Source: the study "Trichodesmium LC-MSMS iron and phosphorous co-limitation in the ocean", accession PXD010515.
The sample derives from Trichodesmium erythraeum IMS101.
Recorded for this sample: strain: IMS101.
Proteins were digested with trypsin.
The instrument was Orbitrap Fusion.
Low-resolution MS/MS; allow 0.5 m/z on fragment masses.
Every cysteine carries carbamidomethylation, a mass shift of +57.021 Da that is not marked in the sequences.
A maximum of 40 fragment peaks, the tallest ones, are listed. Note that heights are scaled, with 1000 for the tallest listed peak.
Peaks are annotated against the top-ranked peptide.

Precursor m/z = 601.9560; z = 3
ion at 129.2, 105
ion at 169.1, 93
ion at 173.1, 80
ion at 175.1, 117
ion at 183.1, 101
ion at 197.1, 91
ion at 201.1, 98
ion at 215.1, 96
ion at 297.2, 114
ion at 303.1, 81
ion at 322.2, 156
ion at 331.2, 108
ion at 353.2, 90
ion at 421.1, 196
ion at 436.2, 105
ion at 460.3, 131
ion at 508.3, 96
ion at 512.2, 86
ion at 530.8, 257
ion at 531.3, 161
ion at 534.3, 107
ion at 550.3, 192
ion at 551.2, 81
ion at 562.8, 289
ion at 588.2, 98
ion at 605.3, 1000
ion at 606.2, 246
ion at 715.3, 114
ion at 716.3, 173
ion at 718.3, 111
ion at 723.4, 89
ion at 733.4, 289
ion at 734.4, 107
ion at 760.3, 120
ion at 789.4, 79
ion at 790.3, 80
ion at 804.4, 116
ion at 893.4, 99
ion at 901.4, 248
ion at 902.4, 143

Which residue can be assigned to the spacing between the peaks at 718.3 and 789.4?
The gap amounts to 71.1; the matching residue is alanine (A) at residue mass 71.0.

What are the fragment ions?
175.1 y_1; 322.2 y_2; 508.3 y_4; 733.4 y_6; 804.4 y_7; 901.4 y_8; 421.1 b_3; 534.3 b_4; 718.3 b_6; 789.4 b_7; 716.3 y_6-NH3; 303.1 y_5++ or b_5++; 588.2 y_5-NH3 or b_5-NH3; 605.3 y_5 or b_5; 734.4 y_6 isotope; 902.4 y_8 isotope

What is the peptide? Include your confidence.
CMEIAIANPAQPGEFR
Confidence: almost certain, 99%

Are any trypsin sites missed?
No.

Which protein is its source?
UDP-sulfoquinovose synthase (Tery_0398, Q119G0), residues 278 to 293.

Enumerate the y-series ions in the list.
y1, y2, y4, y6, y7 and y8.

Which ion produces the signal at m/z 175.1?
m/z 175.1 corresponds to y_1, i.e. the last residue (R), charge 1+.